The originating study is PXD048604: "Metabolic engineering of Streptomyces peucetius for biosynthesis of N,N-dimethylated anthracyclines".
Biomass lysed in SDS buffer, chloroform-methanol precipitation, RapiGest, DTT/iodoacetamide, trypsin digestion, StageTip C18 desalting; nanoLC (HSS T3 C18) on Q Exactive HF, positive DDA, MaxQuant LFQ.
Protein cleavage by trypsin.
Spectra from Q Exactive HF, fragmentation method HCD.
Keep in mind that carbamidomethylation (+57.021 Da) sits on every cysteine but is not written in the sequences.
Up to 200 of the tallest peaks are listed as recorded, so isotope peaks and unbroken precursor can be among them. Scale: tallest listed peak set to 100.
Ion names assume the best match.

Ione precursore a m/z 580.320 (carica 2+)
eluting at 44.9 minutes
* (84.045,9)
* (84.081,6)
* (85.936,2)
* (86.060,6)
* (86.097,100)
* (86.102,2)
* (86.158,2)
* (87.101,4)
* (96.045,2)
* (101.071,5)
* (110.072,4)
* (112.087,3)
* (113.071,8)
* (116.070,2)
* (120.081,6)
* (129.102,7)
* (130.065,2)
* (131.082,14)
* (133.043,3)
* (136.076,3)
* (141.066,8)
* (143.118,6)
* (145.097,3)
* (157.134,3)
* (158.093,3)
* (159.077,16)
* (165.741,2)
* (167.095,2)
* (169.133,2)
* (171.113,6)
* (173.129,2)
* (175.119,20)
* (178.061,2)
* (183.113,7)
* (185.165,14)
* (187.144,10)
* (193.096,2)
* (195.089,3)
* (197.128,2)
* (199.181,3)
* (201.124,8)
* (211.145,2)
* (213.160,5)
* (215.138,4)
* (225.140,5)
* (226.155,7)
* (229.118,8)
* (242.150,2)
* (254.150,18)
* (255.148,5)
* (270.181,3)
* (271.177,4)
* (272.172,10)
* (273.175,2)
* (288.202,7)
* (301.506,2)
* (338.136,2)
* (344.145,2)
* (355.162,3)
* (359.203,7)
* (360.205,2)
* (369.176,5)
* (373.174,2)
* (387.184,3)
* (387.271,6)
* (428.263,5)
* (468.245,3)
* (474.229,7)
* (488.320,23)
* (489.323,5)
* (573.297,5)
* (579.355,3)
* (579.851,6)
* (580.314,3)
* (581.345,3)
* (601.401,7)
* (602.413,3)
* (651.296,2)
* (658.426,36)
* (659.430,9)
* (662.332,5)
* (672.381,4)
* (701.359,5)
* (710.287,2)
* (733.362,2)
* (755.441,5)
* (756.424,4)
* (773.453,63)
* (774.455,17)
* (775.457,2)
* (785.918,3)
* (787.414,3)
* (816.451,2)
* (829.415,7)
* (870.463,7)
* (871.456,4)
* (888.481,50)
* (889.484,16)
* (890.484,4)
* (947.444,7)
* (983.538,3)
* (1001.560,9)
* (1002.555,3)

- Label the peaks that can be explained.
  175.119: y1+ +R, 288.202: y2+ +L, 387.271: y3+ +V, 488.320: y4+ +T, 601.401: y5+ +L, 658.426: y6+ +G, 773.453: y7+ +N[Deamidated], 888.481: y8+ +D, 1001.560: y9+ +L, 159.077: b2+ +GT, 387.184: b4+ +LD, 158.093: y1-NH3+, 271.177: y2-NH3+, 755.441: y7-H2O+, 756.424: y7-NH3+, 870.463: y8-H2O+, 141.066: b2-H2O+, 254.150: b3-H2O+, 369.176: b4-H2O+, 131.082: a2+, 143.118: internal GL-CO, 171.113: internal GL, 173.129: internal TV-CO, 183.113: internal TV-H2O, 185.165: internal VL-CO, 187.144: internal TL-CO, 197.128: internal TL-H2O, 201.124: internal TV, 213.160: internal VL, 215.138: internal TL, 229.118: internal LD, 344.145: internal LDN[Deamidated], 86.097: imm L/I, 112.087: imm R-NH3, 87.101: imm L/I iso1, 489.323: y4+ iso1, 659.430: y6+ iso1, 774.455: y7+ iso1, 775.457: y7+ iso2, 889.484: y8+ iso1, 890.484: y8+ iso2, 1002.555: y9+ iso1

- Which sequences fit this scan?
  GTLDN[Deamidated]GLTVLR 99%